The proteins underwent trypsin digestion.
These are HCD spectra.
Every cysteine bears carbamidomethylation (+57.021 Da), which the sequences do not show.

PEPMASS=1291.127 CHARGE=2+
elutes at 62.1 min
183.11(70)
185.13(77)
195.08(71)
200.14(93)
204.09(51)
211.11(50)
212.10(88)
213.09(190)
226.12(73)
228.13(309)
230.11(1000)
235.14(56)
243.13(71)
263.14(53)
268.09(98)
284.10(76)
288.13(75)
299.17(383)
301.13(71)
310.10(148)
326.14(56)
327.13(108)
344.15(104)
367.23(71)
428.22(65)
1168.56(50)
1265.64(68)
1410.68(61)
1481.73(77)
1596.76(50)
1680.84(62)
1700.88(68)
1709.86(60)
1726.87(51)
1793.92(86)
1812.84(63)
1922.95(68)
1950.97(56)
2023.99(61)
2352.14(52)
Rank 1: LNALEPDNRIESEGGLIETWNPN
Est. probability: 90%
Modifications: none
Formula: C111H173N31O40
Intensity explained: 69%
Bond coverage: 7 of 22
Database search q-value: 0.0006
Peptide ends: one end was not made by the enzyme
Residues the ladder does not order: L1-N2, L4-E11, S12-E13, G14-E18, T19-W20, P22-N23
Fragment matches: 185.13 -> AL internal, 200.14 -> a2, 211.11 -> b2-NH3, 212.10 -> y2-H2O, 213.09 -> y2-NH3, 228.13 -> b2, 230.11 -> y2, 243.13 -> LE internal, 288.13 -> TW internal, 299.17 -> b3, 301.13 -> WN internal, 326.14 -> y3-H2O, 327.13 -> y3-NH3, 344.15 -> y3, 428.22 -> NALE internal, 1168.56 -> y21-H2O++, 1265.64 -> b11, 1481.73 -> b13, 1950.97 -> b18, 2352.14 -> b21